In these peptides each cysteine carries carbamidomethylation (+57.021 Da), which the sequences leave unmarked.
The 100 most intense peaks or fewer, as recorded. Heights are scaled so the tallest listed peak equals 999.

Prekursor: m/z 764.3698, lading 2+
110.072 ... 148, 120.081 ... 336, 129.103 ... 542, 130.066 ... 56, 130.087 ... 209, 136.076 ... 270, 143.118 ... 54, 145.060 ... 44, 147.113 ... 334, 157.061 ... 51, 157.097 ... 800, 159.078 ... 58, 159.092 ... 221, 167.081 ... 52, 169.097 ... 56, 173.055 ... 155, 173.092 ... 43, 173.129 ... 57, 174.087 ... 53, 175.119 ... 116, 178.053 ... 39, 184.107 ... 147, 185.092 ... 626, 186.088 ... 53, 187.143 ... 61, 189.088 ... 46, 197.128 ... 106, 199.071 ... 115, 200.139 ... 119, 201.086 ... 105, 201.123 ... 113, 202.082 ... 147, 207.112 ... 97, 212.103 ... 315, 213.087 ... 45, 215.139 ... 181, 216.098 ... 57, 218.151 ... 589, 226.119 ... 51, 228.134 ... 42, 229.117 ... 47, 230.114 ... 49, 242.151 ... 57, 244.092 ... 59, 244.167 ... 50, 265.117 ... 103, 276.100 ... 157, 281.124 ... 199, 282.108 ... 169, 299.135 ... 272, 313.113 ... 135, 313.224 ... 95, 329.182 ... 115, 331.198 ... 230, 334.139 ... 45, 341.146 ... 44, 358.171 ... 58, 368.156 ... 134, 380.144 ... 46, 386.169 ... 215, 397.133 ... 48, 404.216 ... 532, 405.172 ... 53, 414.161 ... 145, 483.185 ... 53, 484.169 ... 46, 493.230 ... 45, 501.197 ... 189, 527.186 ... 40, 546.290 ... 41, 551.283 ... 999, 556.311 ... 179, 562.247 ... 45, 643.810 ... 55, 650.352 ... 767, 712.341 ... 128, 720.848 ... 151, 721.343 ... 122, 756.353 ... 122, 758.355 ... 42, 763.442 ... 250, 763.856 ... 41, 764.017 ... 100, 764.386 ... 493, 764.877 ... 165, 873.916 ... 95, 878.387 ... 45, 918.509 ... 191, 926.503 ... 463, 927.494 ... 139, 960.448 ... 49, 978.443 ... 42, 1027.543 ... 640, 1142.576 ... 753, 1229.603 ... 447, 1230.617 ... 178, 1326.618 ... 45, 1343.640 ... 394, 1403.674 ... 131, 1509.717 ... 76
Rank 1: SPNSN[+0.9840]TYIVFGEAK 99%
Mods: deamidation on N5
Theoretical neutral mass: 1526.7253 Da
Matched intensity: 70%
Bonds covered: 11 of 13
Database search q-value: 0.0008
Observed mass: 1526.725 Da
Peak identities:
120.081: F immonium
129.103: y1-H2O
130.087: y1-NH3
136.076: Y immonium
147.113: y1
157.097: a2
167.081: b2-H2O
173.092: int(EA-CO)
174.087: int(NS-CO)
184.107: int(PN-CO)
185.092: b2
200.139: y2-H2O
201.086: int(EA)
201.123: y2-NH3
202.082: int(NS)
212.103: int(PN)
218.151: y2
265.117: int(TY)
281.124: b3-H2O
282.108: b3-NH3
299.135: b3
329.182: y3-H2O
334.139: int(FGE)
358.171: a4
368.156: b4-H2O
380.144: int(N[+0.9840]TY)
386.169: b4
404.216: y4
414.161: int(PNSN[+0.9840])
483.185: b5-H2O
484.169: b5-NH3
493.230: int(N[+0.9840]TYI)
501.197: b5
551.283: y5
650.352: y6
712.341: y13-NH3(2+)
720.848: y13(2+)
878.387: b8
926.503: y8
960.448: b9-NH3
1027.543: y9
1142.576: y10
1229.603: y11
1230.617: y11 iso1
1326.618: y12-NH3
1343.640: y12

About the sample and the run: Sample origin: Verticillium dahliae JR2. Experimental condition: strain: JR2; material: mycelium; medium: simulated xylem medium; time: 2 days; extract: GFP pull-down eluate. Protease used: trypsin. The instrument used was Q Exactive HF. Fragment m/z values are singly charged equivalents where a charge could be assigned, and as recorded otherwise.